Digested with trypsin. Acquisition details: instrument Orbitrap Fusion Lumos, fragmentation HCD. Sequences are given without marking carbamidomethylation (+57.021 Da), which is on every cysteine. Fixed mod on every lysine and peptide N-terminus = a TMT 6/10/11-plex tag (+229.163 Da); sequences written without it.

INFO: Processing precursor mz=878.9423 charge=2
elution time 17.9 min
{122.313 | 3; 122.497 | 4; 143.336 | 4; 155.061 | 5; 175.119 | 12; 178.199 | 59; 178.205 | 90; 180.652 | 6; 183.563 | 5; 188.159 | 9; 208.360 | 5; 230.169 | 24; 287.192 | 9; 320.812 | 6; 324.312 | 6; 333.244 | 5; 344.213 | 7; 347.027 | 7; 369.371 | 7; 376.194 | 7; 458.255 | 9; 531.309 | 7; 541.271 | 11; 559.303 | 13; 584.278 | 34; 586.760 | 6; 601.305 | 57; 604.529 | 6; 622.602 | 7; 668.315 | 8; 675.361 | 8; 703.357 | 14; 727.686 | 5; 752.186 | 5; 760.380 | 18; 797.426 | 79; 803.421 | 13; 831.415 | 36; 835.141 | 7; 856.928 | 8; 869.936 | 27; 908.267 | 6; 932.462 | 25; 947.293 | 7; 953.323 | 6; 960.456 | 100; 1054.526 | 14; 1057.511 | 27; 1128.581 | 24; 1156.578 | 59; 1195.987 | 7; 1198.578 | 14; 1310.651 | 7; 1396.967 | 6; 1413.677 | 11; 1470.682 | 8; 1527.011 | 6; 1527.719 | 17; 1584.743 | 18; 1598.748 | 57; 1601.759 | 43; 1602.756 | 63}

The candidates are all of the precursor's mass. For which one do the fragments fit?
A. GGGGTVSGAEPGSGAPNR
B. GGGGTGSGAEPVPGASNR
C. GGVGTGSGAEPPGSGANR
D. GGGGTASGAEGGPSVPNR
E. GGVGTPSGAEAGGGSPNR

B - GGGGTGSGAEPVPGASNR. Compare the matched b and y ions: 10 for A, 19 for B, 5 for C, 8 for D and 5 for E.

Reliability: very strong
Ions assigned: y_1 +R 175.119; y_3 +SN 376.194; y_6 +PGA 601.305; y_8 +PV 797.426; y_11 +GAE 1054.526; y_13 +GS 1198.578; y_16 +GGT 1413.677; y_17 +G 1470.682; b_1 +G 287.192; b_2 +G 344.213; b_4 +GG 458.255; b_5 +T 559.303; b_7 +GS 703.357; b_8 +G 760.380; b_9 +A 831.415; b_10 +E 960.456; b_11 +P 1057.511; b_12 +V 1156.578; b_14 +PG 1310.651; y_6-NH3 584.278; a_5 531.309; a_7 675.361; a_9 803.421; a_10 932.462; a_12 1128.581; precursor-H2O++ 869.936; whole tag 230.169